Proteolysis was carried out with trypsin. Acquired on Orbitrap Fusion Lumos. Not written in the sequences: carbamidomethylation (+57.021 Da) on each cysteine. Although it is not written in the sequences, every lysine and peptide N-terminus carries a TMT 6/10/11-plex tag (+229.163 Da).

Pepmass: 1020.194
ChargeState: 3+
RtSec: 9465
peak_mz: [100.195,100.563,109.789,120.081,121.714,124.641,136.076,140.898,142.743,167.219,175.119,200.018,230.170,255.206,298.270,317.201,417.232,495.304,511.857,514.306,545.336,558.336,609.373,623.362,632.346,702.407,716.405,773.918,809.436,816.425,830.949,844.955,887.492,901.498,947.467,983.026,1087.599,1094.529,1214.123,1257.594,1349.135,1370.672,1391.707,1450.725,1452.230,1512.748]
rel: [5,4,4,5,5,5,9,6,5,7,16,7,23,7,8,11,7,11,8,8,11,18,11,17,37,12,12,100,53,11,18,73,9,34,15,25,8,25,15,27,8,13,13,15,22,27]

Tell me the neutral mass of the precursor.
That works out to 3057.560 Da: (m/z − 1.00728) × 3.

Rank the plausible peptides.
1. SISDKQQWDAAIYFMEEALQAR	99%

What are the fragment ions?
- 120.08: imm F
- 136.08: imm Y
- 175.12: y1
- 230.17: cleaved tag
- 317.20: b1
- 495.30: b5^2
- 558.34: y5
- 623.36: b7^2
- 632.35: b4
- 716.41: b8^2
- 773.92: b9^2
- 809.44: b10^2
- 816.43: y7
- 844.96: b11^2
- 901.50: b12^2
- 947.47: y8
- 983.03: b13^2
- 1094.53: y9
- 1214.12: y18^2
- 1257.59: y10
- 1370.67: y11
- 1512.75: y13

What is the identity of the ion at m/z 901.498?
You are looking at b12^2 at m/z 901.498, which corresponds to the first 12 residues (SISDKQQWDAAI), charge 2+.